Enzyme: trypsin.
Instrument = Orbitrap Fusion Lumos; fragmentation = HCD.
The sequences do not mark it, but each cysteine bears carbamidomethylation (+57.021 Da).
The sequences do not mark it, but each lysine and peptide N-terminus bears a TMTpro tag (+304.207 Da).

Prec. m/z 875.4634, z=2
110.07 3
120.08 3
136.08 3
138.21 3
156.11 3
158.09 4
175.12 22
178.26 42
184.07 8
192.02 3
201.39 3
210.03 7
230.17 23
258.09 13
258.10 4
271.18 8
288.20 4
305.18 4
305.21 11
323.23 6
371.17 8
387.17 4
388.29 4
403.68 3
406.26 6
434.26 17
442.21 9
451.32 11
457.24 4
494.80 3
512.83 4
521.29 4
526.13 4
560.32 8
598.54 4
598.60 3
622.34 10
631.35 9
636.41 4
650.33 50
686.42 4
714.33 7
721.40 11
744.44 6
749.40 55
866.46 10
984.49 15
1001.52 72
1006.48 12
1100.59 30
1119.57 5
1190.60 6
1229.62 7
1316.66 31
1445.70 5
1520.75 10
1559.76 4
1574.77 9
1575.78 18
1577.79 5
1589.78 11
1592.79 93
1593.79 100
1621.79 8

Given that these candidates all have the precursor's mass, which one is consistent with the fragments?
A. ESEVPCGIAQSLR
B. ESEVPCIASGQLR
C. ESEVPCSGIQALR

B
Match counts for b and y ions: 13 for A, 16 for B and 13 for C.

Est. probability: 99%
Fragment annotation:
y1 +R 175.12
y2 +L 288.20
y5 +SGQ 560.32
y6 +A 631.35
y7 +I 744.44
y9 +PC 1001.52
y10 +V 1100.59
y11 +E 1229.62
y12 +S 1316.66
b1 +E 434.26
b2 +S 521.29
b3 +E 650.33
b4 +V 749.40
b6 +PC 1006.48
b7 +I 1119.57
b8 +A 1190.60
y1-NH3 158.09
y2-NH3 271.18
y9-NH3 984.49
b11-NH3 1445.70
a1 406.26
a3 622.34
a4 721.40
precursor-H2O++ 866.46
int. PC 258.09
int. PCI 371.17
int. PCIA 442.21
cleaved tag 305.21